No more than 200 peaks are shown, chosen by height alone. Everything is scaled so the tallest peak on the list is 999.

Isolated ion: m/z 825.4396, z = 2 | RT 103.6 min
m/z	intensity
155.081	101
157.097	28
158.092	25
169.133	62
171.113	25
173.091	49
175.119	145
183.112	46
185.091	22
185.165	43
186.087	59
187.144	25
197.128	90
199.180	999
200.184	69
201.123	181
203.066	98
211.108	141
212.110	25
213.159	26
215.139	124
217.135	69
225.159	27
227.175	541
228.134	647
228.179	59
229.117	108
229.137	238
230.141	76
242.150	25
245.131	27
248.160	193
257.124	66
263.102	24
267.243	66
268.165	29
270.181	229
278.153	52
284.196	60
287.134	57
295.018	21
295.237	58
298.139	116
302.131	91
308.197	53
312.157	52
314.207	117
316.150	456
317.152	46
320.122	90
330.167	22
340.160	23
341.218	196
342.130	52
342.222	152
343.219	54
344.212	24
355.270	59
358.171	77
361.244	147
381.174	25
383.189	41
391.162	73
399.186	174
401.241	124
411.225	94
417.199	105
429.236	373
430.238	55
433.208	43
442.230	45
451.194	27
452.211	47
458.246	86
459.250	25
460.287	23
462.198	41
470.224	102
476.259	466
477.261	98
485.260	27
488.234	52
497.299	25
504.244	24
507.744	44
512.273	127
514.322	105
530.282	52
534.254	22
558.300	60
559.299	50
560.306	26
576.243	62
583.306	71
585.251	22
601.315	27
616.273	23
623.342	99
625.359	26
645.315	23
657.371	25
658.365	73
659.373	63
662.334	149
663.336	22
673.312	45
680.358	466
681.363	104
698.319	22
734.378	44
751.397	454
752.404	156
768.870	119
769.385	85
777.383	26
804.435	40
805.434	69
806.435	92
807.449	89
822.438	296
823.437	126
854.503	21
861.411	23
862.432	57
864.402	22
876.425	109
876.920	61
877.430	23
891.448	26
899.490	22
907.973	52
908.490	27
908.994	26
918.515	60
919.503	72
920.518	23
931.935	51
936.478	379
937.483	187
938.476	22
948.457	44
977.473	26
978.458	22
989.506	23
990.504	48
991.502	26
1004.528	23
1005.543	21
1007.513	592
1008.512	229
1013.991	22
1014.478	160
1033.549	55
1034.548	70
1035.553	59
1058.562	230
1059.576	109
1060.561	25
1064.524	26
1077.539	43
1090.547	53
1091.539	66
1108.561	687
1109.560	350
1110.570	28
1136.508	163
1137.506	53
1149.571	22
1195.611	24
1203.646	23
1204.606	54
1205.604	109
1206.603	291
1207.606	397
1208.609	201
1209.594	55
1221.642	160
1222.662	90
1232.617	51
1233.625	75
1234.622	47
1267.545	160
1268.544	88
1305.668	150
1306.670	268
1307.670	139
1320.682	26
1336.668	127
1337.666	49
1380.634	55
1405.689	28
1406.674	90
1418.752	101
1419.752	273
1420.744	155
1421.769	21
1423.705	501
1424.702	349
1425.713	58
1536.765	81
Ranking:
1. ILSDLTANAAGFDLTK, probability 0.99
Molecular formula: C73H120N18O25
Theoretical neutral mass: 1648.8672 Da
Precursor mass error: -1.5 ppm
Matched intensity: 50%
Backbone bonds with an ion: 12 of 15
Matched peaks: 155.081 = int. TA-18; 158.092 = int. AN-28; 173.091 = int. TA; 183.112 = int. LS-18; 186.087 = int. AN; 187.144 = int. LT-28; 197.128 = int. LT-18; 199.180 = a2; 200.184 = a2 isotope; 201.123 = int. LS; 203.066 = int. SD; 215.139 = int. LT; 227.175 = b2; 228.179 = b2 isotope; 229.117 = int. DL; 248.160 = y2; 257.124 = int. ANA; 263.102 = int. FD; 287.134 = int. TAN; 298.139 = int. LSD-18; 312.157 = int. DLT-18; 314.207 = b3; 316.150 = int. LSD; 317.152 = int. LSD isotope; 320.122 = int. GFD; 330.167 = int. DLT; 358.171 = int. TANA; 361.244 = y3; 391.162 = int. AGFD; 401.241 = a4; 411.225 = b4-18; 417.199 = int. SDLT; 429.236 = b4; 430.238 = b4 isotope; 433.208 = int. GFDL; 623.342 = y5; 625.359 = b6-18; 680.358 = y6; 681.363 = y6 isotope; 751.397 = y7; 752.404 = y7 isotope; 822.438 = y8; 823.437 = y8 isotope; 899.490 = b9; 936.478 = y9; 937.483 = y9 isotope; 989.506 = y10-18; 1007.513 = y10; 1008.512 = y10 isotope; 1090.547 = y11-18; 1091.539 = y11-17; 1108.561 = y11; 1109.560 = y11 isotope; 1110.570 = y11 2nd isotope; 1221.642 = y12; 1336.668 = y13; 1337.666 = y13 isotope; 1405.689 = y14-18; 1406.674 = y14-17; 1423.705 = y14; 1424.702 = y14 isotope; 1425.713 = y14 2nd isotope

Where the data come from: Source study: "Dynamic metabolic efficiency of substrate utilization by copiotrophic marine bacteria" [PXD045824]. The study covers Alteromonas macleodii and Ruegeria pomeroyi DSS-3. Experimental condition: strain: DSS-3; material: cells; medium: acetate. The digestion used trypsin. Analysis was carried out on Orbitrap Fusion.